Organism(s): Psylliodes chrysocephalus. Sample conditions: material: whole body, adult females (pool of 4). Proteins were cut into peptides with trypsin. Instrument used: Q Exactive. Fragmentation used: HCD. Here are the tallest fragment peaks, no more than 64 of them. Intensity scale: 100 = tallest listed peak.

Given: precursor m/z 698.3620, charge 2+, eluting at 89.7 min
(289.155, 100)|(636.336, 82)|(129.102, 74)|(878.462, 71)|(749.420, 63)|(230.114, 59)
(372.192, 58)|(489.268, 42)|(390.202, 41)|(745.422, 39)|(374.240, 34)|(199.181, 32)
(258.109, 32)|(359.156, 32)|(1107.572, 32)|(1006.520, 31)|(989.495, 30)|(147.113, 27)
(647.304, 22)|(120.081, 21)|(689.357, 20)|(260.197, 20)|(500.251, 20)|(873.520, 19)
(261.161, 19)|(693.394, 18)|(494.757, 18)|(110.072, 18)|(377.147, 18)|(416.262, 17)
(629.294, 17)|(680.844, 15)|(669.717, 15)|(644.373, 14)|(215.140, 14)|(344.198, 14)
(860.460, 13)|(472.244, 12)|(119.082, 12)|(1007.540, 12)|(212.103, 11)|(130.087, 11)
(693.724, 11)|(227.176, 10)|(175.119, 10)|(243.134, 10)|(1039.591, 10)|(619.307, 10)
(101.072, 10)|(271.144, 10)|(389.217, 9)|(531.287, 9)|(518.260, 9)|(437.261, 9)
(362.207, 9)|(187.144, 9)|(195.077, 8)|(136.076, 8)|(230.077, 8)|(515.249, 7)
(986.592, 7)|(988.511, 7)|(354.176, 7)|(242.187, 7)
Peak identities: 147.113 is y1, 260.197 is y2, 374.240 is y3, 489.268 is y4, 636.336 is y5, 749.420 is y6, 878.462 is y7, 1006.520 is y8, 1107.572 is y9, 289.155 is b2, 390.202 is b3, 518.260 is b4, 647.304 is b5, 129.102 is y1-H2O, 130.087 is y1-NH3, 242.187 is y2-H2O, 472.244 is y4-NH3, 619.307 is y5-NH3, 860.460 is y7-H2O, 988.511 is y8-H2O, 989.495 is y8-NH3, 494.757 is y8-H2O 2+, 271.144 is b2-H2O, 372.192 is b3-H2O, 500.251 is b4-H2O, 629.294 is b5-H2O, 261.161 is a2, 362.207 is a3, 689.357 is precursor-H2O 2+, 187.144 is int(LT-CO), 212.103 is int(TQ-H2O), 215.140 is int(LT), 230.077 is int(DN), 230.114 is int(TQ), 243.134 is int(EI), 258.109 is int(QE), 359.156 is int(TQE), 377.147 is int(FDN), 101.072 is imm(Q), 120.081 is imm(F)
Best candidate: (fo)-FLTQEIFDNLK, probability 90%
Molecular formula: C65H98N14O20 | Precursor error: +0.9 ppm | Explained intensity: 77% | Organism: Psylliodes chrysocephalus